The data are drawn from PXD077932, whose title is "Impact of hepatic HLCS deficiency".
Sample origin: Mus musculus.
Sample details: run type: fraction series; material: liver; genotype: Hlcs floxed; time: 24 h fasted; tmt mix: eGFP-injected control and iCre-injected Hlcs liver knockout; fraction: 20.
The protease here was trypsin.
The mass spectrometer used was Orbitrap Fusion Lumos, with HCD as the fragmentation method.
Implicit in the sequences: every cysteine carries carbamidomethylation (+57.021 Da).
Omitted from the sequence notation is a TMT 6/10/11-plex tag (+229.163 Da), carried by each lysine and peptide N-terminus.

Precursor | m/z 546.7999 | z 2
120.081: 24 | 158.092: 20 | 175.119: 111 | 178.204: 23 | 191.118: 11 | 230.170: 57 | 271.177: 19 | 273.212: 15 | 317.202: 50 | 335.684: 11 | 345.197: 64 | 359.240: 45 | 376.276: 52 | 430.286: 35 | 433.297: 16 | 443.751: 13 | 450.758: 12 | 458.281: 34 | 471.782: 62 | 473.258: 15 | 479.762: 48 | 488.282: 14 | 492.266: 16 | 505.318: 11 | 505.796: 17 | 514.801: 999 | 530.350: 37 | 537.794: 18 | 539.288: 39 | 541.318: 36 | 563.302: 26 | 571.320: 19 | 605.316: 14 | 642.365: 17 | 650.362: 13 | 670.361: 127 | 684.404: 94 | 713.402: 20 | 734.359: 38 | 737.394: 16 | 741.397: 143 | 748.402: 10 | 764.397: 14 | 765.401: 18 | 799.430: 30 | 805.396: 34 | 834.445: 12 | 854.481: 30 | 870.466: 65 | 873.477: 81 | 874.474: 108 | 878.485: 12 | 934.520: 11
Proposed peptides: {"DLM[Oxidation]EAIR": "firm, 99%"}
Modifications: oxidation on M3; Monoisotopic mass: 1091.5848 Da; Intensity explained: 70%; Backbone bonds with an ion: 6 of 6; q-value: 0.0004; Precursor neutral mass: 1091.585 Da; Residues the ladder does not order: none
Matched peaks: 158.092 (y1-NH3) | 175.119 (y1) | 230.170 (intact tag) | 271.177 (y2-NH3) | 317.202 (a1) | 345.197 (b1) | 359.240 (y3) | 430.286 (a2) | 458.281 (b2) | 488.282 (y4) | 514.801 (parent-CH4SO++) | 537.794 (parent-H2O++) | 541.318 (b3-CH4SO) | 571.320 (y5-CH4SO) | 605.316 (b3) | 670.361 (b4-CH4SO) | 684.404 (y6-CH4SO) | 734.359 (b4) | 741.397 (b5-CH4SO) | 748.402 (y6) | 805.396 (b5) | 854.481 (b6-CH4SO)